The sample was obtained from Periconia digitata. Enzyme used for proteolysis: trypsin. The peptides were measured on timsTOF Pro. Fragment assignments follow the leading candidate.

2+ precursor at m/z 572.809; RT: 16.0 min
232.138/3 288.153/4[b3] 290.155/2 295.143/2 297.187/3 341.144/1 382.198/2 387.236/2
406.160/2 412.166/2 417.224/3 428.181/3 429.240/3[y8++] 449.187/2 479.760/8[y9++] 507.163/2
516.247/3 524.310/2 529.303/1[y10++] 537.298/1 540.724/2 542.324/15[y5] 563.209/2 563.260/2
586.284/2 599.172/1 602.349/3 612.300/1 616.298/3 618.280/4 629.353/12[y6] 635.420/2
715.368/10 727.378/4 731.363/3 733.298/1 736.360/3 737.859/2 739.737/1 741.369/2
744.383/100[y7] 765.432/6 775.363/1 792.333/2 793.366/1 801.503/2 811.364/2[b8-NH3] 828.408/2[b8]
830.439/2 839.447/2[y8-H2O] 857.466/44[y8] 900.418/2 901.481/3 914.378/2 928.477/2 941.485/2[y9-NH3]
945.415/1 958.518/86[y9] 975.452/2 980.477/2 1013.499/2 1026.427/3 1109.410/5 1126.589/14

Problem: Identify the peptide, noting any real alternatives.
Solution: SVTIDSPQVAK
Probability: 99%

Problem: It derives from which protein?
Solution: Amine oxidase (PDIGIT_LOCUS8164, A0A9W4UI21), residues 5 to 15.

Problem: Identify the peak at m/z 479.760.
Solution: m/z 479.760 corresponds to y9++, i.e. the last 9 residues (TIDSPQVAK), charge 2+.

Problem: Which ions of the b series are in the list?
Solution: b3 and b8.

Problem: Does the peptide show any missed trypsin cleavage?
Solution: Missed sites: 0.